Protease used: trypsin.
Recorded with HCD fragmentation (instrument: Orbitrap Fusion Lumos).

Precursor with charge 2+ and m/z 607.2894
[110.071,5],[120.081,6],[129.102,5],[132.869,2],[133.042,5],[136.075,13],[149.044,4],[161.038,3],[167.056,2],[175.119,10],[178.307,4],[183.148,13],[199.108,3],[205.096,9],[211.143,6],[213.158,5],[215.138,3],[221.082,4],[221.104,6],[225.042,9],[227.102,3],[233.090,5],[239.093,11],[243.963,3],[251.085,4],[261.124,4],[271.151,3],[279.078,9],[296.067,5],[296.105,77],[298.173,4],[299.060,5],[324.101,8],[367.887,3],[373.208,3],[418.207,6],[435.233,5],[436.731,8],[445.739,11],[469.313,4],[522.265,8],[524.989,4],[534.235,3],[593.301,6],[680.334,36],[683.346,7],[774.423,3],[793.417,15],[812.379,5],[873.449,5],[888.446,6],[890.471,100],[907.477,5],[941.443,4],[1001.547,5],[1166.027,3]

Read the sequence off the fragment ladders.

The precursor is at m/z 607.2894, its charge is 2+, and its neutral mass is 1212.564 Da.

With water plus a proton (19.018) as the starting point, the y ladder from the C-terminus reads:
y1 175.119: +156.101 = R
y3 435.233: +260.114 = a gap consistent with L/I + M(+15.99), or P + Y
y4 522.265: +87.032 = S
y5 593.301: +71.036 = A
y6 680.334: +87.033 = S
y7 793.417: +113.083 = L/I
y8 890.471: +97.054 = P
Remainder from the last y ion to MH+: 323.10 = a gap consistent with C(+57.02) + Y

b-ion ladder, read starting at the N-terminus, from a single proton (1.007):
b2 324.101: +323.094 = a gap consistent with C(+57.02) + Y
b4 534.235: +210.134 = a gap consistent with L/I + P

So far the sequence reads <323.094>PLSAS<260.114>R, with masses in place of the unread parts. Each L may be isoleucine.

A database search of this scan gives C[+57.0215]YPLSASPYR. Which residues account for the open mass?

- C[+57.0215]Y: calculated 323.094, observed 323.094
- PY: calculated 260.116, observed 260.114
Calculated mass 1212.560 Da; observed 1212.564 Da.

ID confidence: very strong
Annotated peaks: 890.471 = y8; 296.105 = a2; 680.334 = y6; 793.417 = y7; 183.148 = int. PL-28; 136.075 = immonium Y; 445.739 = y8(2+); 175.119 = y1; 522.265 = y4; 436.731 = y8-18(2+); 324.101 = b2; 211.143 = int. PL; 593.301 = y5; 418.207 = y3-17; 435.233 = y3; 133.042 = a1; 873.449 = y8-17; 298.173 = int. PLS; 261.124 = int. YP; 534.235 = b4